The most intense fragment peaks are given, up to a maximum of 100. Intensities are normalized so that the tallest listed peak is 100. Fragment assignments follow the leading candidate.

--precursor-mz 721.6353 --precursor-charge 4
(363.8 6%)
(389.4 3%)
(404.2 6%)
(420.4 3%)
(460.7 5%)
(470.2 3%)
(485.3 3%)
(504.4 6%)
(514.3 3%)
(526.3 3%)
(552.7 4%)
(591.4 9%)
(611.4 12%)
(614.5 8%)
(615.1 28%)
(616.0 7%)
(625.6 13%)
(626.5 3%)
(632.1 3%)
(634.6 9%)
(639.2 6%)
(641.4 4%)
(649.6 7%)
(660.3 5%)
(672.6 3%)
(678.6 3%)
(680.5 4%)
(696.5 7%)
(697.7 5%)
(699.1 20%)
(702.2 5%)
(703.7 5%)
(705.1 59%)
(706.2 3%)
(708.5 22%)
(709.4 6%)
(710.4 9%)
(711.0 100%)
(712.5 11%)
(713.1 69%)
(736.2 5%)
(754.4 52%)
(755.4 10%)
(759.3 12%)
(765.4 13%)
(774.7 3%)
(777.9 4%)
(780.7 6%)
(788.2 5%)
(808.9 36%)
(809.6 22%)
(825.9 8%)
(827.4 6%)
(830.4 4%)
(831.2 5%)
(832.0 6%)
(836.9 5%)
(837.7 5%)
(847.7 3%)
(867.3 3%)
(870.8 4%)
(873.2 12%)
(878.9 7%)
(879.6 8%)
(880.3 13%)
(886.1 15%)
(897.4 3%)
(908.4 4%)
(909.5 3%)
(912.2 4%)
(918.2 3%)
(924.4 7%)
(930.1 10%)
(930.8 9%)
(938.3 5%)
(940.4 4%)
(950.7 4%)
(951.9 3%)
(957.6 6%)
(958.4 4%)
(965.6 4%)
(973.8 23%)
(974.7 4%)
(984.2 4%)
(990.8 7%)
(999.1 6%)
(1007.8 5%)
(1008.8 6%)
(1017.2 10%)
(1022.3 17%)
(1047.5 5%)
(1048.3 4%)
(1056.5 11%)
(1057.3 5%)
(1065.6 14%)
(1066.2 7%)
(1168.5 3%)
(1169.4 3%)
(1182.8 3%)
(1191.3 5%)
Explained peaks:
485.3 → y4
713.1 → y6
808.9 → y15 2+
873.2 → y16 2+
930.1 → y17 2+
973.8 → y18 2+
1017.2 → y19 2+
1065.6 → y20 2+
765.4 → y21 3+
886.1 → y24 3+
591.4 → b5
754.4 → b6
634.6 → b11 2+
710.4 → b13-H2O 2+
755.4 → b6 isotope
Proposed sequence: LDKFSYPSSNQGLSVLVGDYLDKLPK - 0.99
Modified residues: none
Theoretical neutral mass: 2882.5066 Da
Explained intensity: 30%
Cleavages seen: 10 of 25
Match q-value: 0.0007
Neutral mass: 2882.512 Da
Residues the ladder does not order: L1-D2, K3-S5, G12-Y20, L21-D22, K23-K26

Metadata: Species listed for the study: Bathymodiolus thermophilus and Bathymodiolus azoricus. Experimental condition: material: gill tissue. Digested with trypsin. Fragment m/z values are accurate only to about 0.5.